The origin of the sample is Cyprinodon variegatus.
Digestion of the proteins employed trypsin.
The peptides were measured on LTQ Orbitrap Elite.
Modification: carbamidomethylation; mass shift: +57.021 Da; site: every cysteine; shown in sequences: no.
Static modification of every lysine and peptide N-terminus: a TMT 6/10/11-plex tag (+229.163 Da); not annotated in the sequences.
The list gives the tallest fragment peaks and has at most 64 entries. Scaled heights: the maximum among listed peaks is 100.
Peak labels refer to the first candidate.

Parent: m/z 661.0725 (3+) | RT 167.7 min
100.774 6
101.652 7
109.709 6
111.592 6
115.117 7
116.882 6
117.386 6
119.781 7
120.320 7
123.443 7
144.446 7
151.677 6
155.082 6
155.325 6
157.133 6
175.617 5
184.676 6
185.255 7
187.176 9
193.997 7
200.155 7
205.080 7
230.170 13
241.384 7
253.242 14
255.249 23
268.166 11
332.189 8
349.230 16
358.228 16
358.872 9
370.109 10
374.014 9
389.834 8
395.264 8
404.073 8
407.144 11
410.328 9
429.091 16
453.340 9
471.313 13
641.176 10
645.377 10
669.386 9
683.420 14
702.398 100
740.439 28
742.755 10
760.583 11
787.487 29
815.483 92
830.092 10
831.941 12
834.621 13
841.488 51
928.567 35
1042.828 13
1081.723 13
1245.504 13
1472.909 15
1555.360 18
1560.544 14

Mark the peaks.
| m/z | ion |
|---|---|
| 155.082 | GP internal |
| 230.170 | cleaved tag |
| 268.166 | GPL internal |
| 358.228 | b1 |
| 395.264 | PLAL internal |
| 471.313 | b2 |
| 645.377 | b4 |
| 683.420 | y6 |
| 702.398 | b5 |
| 740.439 | y7 |
| 787.487 | a6 |
| 815.483 | b6 |
| 841.488 | y8 |
| 928.567 | b7 |

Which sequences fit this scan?
  QLSSGLLLVTGPLALNR (confidence 99%)

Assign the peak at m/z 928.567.
The signal at m/z 928.567 is annotated b7: the first 7 residues (QLSSGLL), charge 1+.